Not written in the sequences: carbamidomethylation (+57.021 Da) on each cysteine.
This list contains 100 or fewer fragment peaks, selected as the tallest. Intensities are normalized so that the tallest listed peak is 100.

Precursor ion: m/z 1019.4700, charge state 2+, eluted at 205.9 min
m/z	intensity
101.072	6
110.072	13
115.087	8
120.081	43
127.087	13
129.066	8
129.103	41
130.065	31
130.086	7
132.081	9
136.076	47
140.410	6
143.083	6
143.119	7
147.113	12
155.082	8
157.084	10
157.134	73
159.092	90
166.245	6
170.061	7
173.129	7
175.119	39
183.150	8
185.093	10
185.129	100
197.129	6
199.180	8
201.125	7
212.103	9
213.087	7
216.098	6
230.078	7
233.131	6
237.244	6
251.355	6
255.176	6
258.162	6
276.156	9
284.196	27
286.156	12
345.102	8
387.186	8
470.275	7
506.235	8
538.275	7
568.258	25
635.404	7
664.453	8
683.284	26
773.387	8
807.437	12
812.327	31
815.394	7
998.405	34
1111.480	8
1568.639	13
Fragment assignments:
147.113 → y1 +K
276.156 → y2 +E
568.258 → y4 +YE
683.284 → y5 +D
812.327 → y6 +E
998.405 → y7 +W
1111.480 → y8 +L
185.129 → b2 +AI
284.196 → b3 +V
470.275 → b4 +W
129.103 → y1-H2O
130.086 → y1-NH3
387.186 → y3-H2O
157.134 → a2
230.078 → NN(deam) internal
286.156 → VW internal
345.102 → NN(deam)D internal
136.076 → imm. Y
159.092 → imm. W
Peptide call: AIVWNN(deam)DLLWEDYEEK
P(correct): 0.45
Also possible: AIVWN(deam)NDLLWEDYEEK, 0.40; none of these, 0.15
Source protein: Bridging integrator 2 (BIN2, Q9UBW5) | Location: 101-116 | Organism: Homo sapiens

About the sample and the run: Species: Homo sapiens. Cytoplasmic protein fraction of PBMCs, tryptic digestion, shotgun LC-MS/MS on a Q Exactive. Sample details: material: peripheral blood mononuclear cells; treatment: inflammatory stimulation; extract: cytoplasmic protein fraction; method: Q Exactive, shotgun LC-MS/MS. Enzymatic digestion was performed using trypsin. Which fragmentation method? HCD.